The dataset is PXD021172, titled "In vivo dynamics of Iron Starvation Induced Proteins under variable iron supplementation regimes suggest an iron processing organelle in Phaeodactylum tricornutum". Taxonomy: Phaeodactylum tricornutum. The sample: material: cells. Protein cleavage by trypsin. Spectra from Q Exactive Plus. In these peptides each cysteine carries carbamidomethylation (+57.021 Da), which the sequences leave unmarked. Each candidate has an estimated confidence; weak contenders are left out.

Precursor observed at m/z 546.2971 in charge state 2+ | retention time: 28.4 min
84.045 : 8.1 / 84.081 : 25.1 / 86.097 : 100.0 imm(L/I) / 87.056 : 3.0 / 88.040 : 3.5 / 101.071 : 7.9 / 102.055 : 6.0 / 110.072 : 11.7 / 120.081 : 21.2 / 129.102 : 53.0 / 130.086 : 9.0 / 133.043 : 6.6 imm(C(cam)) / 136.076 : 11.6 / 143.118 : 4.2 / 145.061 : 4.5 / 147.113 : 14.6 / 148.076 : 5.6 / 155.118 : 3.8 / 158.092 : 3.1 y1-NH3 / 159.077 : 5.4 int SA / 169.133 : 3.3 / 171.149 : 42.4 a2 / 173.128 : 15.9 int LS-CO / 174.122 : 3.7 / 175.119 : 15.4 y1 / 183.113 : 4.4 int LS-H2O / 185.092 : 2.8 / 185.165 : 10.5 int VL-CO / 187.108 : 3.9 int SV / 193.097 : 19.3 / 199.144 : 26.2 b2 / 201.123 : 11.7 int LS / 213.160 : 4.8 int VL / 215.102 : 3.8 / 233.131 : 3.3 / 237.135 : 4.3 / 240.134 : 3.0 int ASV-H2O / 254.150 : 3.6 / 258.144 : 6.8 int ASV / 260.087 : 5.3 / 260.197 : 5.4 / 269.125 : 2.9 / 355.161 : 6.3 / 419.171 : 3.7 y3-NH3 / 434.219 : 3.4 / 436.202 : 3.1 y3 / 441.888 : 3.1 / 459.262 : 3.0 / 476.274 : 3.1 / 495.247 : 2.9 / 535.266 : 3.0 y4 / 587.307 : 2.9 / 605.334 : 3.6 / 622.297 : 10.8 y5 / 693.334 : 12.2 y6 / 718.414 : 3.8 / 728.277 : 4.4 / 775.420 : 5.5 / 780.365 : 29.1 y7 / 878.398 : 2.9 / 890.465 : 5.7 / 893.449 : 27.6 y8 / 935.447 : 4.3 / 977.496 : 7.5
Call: VVLSASVCTR
Conf.: 99%
Also possible: nothing close
Modified residues: only the fixed ones; Share of listed intensity explained: 53%; Bonds covered: 7 of 9; From protein: Coatomer subunit delta (PTTT1_LOCUS35330, A0A8J9X741); Residues: 1-10; Species: Phaeodactylum tricornutum; Observed mass: 1090.580 Da